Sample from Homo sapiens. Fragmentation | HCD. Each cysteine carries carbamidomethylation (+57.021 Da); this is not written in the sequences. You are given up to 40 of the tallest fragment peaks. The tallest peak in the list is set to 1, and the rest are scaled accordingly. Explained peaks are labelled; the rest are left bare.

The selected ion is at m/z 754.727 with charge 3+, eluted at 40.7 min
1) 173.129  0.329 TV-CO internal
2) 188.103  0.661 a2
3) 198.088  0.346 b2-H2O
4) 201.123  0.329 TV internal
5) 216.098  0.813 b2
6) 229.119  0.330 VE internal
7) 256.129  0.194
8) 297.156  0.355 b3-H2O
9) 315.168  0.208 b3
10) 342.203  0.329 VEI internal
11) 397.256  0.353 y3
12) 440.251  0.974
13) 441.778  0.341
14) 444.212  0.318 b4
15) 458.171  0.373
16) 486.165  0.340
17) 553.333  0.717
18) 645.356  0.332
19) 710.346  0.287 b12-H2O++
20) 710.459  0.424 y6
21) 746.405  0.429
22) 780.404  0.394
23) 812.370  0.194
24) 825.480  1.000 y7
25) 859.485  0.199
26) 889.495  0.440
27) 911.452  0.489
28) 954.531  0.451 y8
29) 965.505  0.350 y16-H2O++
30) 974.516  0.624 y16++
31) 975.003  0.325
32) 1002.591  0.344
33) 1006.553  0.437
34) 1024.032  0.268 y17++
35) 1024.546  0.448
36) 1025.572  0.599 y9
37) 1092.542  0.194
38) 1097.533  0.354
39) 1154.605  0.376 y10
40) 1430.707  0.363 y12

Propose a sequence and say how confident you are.
#1 NTVEIFKFEEAEN(deam)SLLHLK	0.99

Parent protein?
Serum paraoxonase/arylesterase 2 (PON2, Q15165), residues 138 to 156.

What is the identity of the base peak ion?
The peak at m/z 825.480 belongs to y7, i.e. the last 7 residues (NSLLHLK), charge 1+.